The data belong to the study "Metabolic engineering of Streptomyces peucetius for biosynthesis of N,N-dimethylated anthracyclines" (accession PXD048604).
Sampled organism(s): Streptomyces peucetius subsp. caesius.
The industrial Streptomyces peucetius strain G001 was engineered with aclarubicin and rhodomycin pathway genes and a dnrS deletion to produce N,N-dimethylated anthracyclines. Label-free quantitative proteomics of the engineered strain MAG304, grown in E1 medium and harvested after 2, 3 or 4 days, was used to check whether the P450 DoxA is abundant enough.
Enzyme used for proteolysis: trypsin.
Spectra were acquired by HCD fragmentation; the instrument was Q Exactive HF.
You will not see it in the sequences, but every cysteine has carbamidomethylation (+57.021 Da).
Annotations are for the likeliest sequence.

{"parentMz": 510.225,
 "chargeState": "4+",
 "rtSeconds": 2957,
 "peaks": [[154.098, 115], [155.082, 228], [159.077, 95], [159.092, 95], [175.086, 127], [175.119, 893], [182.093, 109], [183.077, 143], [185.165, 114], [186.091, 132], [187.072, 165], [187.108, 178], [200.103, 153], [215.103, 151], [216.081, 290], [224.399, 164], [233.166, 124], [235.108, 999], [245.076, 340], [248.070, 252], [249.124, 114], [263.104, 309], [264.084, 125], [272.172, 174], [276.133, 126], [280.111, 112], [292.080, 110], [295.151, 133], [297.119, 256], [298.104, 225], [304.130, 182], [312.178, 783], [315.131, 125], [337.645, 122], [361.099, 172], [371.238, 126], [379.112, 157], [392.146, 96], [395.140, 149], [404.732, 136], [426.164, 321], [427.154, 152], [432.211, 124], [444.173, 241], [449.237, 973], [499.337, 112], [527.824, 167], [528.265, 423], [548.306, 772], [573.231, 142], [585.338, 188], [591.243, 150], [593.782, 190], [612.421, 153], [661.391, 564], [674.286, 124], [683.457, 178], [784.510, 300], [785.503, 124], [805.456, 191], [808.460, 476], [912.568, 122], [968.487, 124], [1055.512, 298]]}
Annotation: 175.119 = y_1 +R, 312.178 = y_2 +H, 449.237 = y_3 +H, 548.306 = y_4 +V, 661.391 = y_5 +L, 808.460 = y_6 +F, 404.732 = y_6(2+), 968.487 = y_7 +C, 1055.512 = y_8 +S, 528.265 = y_8(2+), 593.782 = y_9(2+) +M, 200.103 = b_2 +QA, 315.131 = b_3 +D, 444.173 = b_4 +E, 591.243 = b_5 +F, 295.151 = y_2-NH3, 432.211 = y_3-NH3, 182.093 = b_2-H2O, 183.077 = b_2-NH3, 297.119 = b_3-H2O, 298.104 = b_3-NH3, 426.164 = b_4-H2O, 573.231 = b_5-H2O, 674.286 = b_6-H2O, 159.077 = internal AD-CO, 187.072 = internal AD, 245.076 = internal DE, 248.070 = internal SC, 249.124 = internal FT, 264.084 = internal CM-CO, 292.080 = internal CM, 361.099 = internal CMS-H2O, 379.112 = internal CMS, 392.146 = internal DEF, 395.140 = internal SCF
Candidate: QADEFTCMSCFLVHHR (prob. 99%)
Modified residues: only the fixed ones; Molecular formula: C86H128N26O26S3; Explained intensity: 63%; Backbone bonds with an ion: 13 of 15; Protein's organism: Streptomyces peucetius; Order taken from the database: Q1-A2, T6-C7
Probable co-eluting peptide: DFVDAAQTALKVPR, 3+, precursor 510.95. Ions: 263.104 = b_2, 272.172 = y_2, 371.238 = y_3, 499.337 = y_4, 612.421 = y_5, 683.457 = y_6, 784.510 = y_7, 912.568 = y_8